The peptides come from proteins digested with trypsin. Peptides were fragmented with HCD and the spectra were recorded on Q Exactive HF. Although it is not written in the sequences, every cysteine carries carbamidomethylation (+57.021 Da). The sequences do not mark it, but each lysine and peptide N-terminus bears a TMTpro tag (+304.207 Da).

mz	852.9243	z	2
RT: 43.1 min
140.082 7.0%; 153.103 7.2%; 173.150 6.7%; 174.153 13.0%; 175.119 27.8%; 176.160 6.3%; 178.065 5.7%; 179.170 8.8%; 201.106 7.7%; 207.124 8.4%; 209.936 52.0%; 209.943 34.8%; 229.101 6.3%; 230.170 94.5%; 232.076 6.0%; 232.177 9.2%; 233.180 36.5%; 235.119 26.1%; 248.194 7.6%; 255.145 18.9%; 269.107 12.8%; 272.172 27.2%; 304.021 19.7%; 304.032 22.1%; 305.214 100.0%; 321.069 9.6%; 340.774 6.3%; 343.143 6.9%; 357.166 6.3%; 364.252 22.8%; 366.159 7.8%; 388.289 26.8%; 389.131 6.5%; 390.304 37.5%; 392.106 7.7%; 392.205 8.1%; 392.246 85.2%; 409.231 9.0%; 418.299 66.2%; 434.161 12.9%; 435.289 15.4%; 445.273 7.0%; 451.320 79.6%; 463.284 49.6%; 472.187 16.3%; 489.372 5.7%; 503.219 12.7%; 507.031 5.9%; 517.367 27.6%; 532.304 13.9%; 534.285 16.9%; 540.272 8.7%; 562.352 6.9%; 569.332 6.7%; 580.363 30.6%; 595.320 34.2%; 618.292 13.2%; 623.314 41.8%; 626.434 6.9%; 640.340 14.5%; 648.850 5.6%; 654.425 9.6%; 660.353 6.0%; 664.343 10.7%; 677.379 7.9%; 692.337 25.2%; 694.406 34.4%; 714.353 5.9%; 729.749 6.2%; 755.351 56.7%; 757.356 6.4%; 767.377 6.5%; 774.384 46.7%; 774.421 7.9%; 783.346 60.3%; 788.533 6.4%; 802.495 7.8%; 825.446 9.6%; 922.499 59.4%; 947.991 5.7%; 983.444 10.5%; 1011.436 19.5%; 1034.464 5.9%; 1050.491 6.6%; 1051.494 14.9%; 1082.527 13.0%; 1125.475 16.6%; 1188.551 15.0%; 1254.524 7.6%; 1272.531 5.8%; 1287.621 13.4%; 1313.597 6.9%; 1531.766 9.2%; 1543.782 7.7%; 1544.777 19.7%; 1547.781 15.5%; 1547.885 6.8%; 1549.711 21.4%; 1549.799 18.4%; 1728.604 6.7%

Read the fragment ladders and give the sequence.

Taking the precursor at m/z 852.9243 with its charge of 2+, we get a neutral mass of 1703.834 Da.

y series read C-terminus first; origin at water plus a proton (19.018):
y1 451.320: +432.302 = K(+304.21)
y2 580.363: +129.043 = E
y3 694.406: +114.043 = N
y4 825.446: +131.040 = M
y5 922.499: +97.053 = P
y6 1082.527: +160.028 = C(+57.02)
y8 1313.597: +231.070 = a gap that could be A + C(+57.02)
Taking the last y ion from MH+ leaves 391.24 = S with the terminal +304.21

Reading from the N-terminal end, the b series starts at a proton (1.007):
b1 392.246: +391.239 = S with the terminal +304.21
b2 463.284: +71.038 = A
b3 623.314: +160.030 = C(+57.02)
b4 783.346: +160.032 = C(+57.02)
b6 1011.436: +228.090 = a gap that could be M + P, or N + N
b7 1125.475: +114.039 = N
b8 1254.524: +129.049 = E
Final b -> MH+ less water: 432.31 = K(+304.21)

The peptide that matches is SACCPMNEK, with a calculated mass of 1703.829 Da.

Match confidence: high, 99%
Annotation:
- 305.214: intact tag
- 343.143: int(PMN)
- 364.252: a(1)
- 389.131: int(CPM)
- 392.106: int(ACC)
- 392.246: b(1)
- 435.289: a(2)
- 445.273: b(2)-H2O
- 451.320: y(1)
- 463.284: b(2)
- 472.187: int(PMNE)
- 562.352: y(2)-H2O
- 580.363: y(2)
- 595.320: a(3)
- 623.314: b(3)
- 677.379: y(3)-NH3
- 694.406: y(3)
- 755.351: a(4)
- 783.346: b(4)
- 825.446: y(4)
- 922.499: y(5)
- 983.444: a(6)
- 1011.436: b(6)
- 1082.527: y(6)
- 1125.475: b(7)
- 1254.524: b(8)
- 1313.597: y(8)